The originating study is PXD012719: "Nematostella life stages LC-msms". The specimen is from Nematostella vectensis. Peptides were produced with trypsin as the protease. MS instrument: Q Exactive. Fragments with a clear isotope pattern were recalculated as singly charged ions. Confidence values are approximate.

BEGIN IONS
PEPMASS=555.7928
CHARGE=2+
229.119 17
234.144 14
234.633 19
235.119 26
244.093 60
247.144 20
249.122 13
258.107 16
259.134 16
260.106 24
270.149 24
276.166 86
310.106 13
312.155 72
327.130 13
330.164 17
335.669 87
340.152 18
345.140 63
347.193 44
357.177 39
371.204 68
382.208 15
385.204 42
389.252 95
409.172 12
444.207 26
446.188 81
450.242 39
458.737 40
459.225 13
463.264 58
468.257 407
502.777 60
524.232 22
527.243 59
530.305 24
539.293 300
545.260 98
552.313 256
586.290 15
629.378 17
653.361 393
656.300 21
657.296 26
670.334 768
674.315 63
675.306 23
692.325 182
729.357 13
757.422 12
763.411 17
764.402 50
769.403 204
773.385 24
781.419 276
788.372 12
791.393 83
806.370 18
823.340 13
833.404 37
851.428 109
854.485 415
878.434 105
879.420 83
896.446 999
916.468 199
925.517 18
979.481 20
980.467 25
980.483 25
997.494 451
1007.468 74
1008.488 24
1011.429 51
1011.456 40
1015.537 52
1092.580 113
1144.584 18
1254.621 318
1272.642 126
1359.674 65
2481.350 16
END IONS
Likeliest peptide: LTDQTYLTR (firm)
PTMs: none | Molecular formula: C48H79N13O17 | Theoretical neutral mass: 1109.5717 Da | Error: -0.6 ppm | Intensity explained: 38% | Organism: Nematostella vectensis | Neutral mass: 1109.571 Da
Assignments: 276.166: y(2), 312.155: b(3)-H2O, 327.130: TDQ-H2O internal, 330.164: b(3), 345.140: TDQ internal, 382.208: y(6)-H2O 2+, 389.252: y(3), 446.188: TDQT internal, 552.313: y(4), 653.361: y(5), 763.411: y(6)-H2O, 781.419: y(6), 878.434: y(7)-H2O, 879.420: y(7)-NH3, 896.446: y(7), 979.481: y(8)-H2O, 980.467: y(8)-NH3, 980.483: y(8)-H2O iso1, 997.494: y(8)